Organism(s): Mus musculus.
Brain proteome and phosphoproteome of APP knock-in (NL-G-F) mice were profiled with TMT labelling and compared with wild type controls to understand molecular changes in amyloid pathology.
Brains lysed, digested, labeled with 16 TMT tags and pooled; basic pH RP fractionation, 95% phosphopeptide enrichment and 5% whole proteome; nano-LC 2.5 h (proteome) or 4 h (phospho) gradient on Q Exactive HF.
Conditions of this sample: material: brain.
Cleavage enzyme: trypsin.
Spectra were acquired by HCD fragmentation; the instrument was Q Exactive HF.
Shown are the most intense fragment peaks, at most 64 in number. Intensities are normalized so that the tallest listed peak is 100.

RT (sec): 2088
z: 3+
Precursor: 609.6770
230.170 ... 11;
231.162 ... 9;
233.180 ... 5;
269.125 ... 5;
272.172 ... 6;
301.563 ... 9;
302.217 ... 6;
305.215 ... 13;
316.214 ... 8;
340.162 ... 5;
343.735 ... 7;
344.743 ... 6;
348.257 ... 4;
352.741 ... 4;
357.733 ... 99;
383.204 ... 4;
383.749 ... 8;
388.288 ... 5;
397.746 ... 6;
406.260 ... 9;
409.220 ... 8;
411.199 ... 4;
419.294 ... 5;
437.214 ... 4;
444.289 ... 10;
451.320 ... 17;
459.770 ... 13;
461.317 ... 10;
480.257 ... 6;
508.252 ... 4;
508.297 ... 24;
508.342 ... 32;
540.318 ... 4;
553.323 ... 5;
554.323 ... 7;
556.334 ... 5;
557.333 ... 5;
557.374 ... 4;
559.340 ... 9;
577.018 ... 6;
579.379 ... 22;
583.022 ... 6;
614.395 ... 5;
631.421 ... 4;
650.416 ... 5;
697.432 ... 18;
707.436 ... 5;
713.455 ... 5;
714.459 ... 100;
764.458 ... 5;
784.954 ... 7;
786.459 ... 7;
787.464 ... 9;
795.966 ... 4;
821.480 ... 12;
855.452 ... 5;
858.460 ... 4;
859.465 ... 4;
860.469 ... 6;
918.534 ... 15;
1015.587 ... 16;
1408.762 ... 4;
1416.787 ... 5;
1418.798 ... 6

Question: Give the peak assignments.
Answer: 451.320 y1 +K(+304.21), 508.342 y2 +G, 579.379 y3 +A, 650.416 y4 +A, 707.436 y5 +G, 764.458 y6 +G, 821.480 y7 +G, 918.534 y8 +P, 459.770 y8++, 1015.587 y9 +P, 508.297 y9++, 461.317 b1 +(+304.21)-R, 231.162 b1++, 631.421 b3 +LG, 316.214 b3++, 557.374 b2-NH3, 614.395 b3-NH3, 714.459 b4-H3PO4, 357.733 b4-H3PO4++, 406.260 b5-H3PO4++, 540.318 b9-H3PO4++, 577.018 prec-H3PO4+++, 269.125 int. PGGG, 340.162 int. PGGGA, 411.199 int. PGGGAA, 437.214 int. PPGGGA, 305.215 whole tag

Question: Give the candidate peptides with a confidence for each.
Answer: (+304.21)-RLGT(+79.97)PPGGGAAGK(+304.21) 99%

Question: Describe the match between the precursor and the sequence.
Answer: The m/z should be 609.6760 in theory, so the error is +1.7 ppm.